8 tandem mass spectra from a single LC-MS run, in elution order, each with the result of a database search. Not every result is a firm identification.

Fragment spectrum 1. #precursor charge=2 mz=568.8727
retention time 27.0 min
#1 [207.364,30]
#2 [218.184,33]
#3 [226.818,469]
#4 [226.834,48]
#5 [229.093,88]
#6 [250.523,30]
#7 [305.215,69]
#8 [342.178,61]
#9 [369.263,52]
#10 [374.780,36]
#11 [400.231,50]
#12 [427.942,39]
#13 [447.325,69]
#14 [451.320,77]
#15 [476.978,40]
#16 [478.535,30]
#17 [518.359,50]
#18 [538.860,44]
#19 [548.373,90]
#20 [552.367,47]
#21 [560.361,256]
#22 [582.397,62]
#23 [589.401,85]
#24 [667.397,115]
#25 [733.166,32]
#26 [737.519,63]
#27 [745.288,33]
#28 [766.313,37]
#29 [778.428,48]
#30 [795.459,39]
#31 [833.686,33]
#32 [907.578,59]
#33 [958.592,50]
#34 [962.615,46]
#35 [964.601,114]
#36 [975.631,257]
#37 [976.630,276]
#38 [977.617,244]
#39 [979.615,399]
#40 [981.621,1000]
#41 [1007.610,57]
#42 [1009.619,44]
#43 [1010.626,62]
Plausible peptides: none found

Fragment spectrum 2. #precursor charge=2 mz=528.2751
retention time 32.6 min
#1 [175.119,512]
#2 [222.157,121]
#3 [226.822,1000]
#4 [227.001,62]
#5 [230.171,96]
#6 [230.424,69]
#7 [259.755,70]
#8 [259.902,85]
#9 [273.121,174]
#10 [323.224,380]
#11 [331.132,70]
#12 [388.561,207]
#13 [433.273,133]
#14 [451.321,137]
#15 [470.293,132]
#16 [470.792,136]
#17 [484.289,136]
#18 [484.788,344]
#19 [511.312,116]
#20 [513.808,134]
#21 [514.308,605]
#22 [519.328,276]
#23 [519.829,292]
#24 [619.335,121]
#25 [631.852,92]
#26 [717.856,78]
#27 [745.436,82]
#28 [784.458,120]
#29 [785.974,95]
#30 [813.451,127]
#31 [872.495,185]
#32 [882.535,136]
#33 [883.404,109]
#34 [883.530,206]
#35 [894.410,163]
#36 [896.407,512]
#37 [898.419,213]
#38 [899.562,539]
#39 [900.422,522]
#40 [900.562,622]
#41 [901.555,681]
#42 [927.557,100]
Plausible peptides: unassigned

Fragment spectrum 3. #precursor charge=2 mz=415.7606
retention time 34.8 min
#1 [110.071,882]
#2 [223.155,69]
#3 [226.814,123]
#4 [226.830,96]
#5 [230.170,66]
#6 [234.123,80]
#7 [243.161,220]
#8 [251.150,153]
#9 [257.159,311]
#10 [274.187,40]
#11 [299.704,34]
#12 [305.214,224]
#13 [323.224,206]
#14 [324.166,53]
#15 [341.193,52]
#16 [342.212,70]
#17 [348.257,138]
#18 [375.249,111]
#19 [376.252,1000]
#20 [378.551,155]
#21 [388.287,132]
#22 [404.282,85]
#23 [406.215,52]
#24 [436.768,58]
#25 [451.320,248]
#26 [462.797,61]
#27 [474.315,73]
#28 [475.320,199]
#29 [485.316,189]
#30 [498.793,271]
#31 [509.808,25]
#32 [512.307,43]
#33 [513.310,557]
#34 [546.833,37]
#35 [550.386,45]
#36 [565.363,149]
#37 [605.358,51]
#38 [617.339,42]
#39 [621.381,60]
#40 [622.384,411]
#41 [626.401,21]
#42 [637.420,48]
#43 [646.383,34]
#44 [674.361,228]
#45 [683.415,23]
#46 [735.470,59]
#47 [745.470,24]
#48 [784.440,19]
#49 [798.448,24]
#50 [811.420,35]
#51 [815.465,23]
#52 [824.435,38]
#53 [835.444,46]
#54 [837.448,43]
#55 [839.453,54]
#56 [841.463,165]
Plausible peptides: no peptide assigned

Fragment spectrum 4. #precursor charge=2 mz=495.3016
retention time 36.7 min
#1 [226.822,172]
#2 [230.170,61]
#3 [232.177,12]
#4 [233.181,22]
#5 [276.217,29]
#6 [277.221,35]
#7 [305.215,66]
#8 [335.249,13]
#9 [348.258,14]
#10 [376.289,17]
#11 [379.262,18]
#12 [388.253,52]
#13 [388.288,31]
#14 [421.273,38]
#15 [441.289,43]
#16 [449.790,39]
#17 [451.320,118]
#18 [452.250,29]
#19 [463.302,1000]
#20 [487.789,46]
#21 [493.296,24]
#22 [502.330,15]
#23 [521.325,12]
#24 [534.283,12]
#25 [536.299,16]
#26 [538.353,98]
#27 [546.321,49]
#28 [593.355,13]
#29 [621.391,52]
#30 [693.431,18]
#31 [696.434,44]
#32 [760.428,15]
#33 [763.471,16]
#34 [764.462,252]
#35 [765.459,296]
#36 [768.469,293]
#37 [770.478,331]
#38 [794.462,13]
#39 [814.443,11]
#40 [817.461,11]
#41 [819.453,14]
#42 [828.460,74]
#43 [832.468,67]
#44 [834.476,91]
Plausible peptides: not identified

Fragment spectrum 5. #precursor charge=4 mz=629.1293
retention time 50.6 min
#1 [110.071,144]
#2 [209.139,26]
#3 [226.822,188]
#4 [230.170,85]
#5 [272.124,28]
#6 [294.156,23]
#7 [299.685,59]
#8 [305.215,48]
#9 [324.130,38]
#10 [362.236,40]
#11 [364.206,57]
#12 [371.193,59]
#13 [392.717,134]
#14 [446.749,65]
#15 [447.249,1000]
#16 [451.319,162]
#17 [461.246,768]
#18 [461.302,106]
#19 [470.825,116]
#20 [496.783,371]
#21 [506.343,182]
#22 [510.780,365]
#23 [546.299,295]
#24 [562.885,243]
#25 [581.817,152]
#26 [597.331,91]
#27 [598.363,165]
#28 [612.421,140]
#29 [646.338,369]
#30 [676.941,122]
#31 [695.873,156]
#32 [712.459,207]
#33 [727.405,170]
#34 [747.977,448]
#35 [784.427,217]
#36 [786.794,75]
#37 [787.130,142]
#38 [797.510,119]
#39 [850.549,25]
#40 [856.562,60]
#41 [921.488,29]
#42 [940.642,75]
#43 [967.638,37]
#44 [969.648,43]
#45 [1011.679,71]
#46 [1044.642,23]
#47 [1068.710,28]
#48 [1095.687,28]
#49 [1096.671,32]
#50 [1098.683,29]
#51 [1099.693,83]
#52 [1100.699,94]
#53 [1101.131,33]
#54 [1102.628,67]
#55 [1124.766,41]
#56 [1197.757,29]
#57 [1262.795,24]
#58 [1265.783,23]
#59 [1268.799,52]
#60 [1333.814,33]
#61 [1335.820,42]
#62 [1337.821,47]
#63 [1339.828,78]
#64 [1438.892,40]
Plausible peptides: {"(tmtpro)-HYESLDIGAVLQK(tmtpro)K(tmtpro)": "50%"}
Assignments:
- 451.319: y(1) +K(tmtpro)
- 1011.679: y(3) +QK(tmtpro)
- 506.343: y(3)++
- 1124.766: y(4) +L
- 562.885: y(4)++
- 612.421: y(5)++ +V
- 110.071: imm H
- 305.215: cleaved tag

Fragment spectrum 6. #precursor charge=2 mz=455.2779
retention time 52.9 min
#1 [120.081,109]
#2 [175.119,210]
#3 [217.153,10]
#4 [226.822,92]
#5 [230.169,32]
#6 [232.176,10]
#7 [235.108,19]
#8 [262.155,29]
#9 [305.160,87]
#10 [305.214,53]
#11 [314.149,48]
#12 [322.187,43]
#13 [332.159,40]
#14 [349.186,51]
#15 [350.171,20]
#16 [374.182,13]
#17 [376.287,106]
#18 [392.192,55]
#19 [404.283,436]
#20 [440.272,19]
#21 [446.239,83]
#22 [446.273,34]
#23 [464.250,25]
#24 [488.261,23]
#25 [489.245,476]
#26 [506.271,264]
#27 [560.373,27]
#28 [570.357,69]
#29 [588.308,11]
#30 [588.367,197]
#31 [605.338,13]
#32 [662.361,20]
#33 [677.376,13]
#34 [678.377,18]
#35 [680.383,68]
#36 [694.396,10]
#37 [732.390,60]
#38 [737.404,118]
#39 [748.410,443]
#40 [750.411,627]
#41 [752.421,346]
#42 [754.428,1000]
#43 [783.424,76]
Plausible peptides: none found

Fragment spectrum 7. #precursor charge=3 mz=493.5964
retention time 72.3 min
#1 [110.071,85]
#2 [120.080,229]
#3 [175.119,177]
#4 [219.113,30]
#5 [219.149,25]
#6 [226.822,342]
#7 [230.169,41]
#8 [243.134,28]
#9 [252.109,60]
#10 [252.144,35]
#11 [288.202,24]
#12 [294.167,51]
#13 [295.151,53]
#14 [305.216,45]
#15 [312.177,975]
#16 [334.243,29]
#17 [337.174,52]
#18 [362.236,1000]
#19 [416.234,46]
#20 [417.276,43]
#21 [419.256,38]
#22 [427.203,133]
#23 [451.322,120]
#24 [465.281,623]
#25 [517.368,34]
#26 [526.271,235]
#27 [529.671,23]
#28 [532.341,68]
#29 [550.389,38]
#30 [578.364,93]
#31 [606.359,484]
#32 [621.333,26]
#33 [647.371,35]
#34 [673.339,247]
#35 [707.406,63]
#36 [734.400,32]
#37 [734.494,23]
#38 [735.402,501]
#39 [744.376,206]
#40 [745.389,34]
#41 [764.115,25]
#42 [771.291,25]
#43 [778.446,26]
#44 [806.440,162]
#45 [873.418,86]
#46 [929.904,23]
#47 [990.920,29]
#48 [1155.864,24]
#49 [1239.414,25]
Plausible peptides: {"(tmtpro)-GMLEAFVDHR": "99%"}
Assignments:
- 175.119: y(1) +R
- 312.177: y(2) +H
- 427.203: y(3) +D
- 526.271: y(4) +V
- 673.339: y(5) +F
- 337.174: y(5)++
- 744.376: y(6) +A
- 873.418: y(7) +E
- 362.236: b(1) +(tmtpro)-G
- 606.359: b(3) +ML
- 735.402: b(4) +E
- 806.440: b(5) +A
- 294.167: y(2)-H2O
- 295.151: y(2)-NH3
- 334.243: a(1)
- 465.281: a(2)
- 578.364: a(3)
- 707.406: a(4)
- 778.446: a(5)
- 219.113: AF internal
- 243.134: LE internal
- 110.071: imm H
- 120.080: imm F
- 305.216: cleaved tag

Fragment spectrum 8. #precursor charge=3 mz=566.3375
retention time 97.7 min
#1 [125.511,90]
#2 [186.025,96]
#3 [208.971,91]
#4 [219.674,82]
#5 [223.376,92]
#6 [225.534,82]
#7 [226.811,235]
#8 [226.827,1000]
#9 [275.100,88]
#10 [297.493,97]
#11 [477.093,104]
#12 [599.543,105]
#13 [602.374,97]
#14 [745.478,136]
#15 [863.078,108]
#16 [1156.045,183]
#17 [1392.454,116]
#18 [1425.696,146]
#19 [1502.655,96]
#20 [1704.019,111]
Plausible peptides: unidentified

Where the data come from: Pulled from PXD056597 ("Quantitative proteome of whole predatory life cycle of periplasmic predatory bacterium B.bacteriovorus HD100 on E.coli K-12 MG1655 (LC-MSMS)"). The origin of the sample is Bdellovibrio bacteriovorus HD100. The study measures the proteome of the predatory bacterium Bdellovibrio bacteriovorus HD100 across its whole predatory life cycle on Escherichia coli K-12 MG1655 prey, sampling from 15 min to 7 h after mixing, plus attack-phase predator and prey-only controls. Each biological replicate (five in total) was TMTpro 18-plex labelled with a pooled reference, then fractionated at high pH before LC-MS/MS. Recorded for this sample: strain: HD100 and K-12 MG1655; material: cell pellet; genotype: wild type; medium: Ca/HEPES buffer. Digestion was done with trypsin. Mass spectrometer: Orbitrap Fusion Lumos.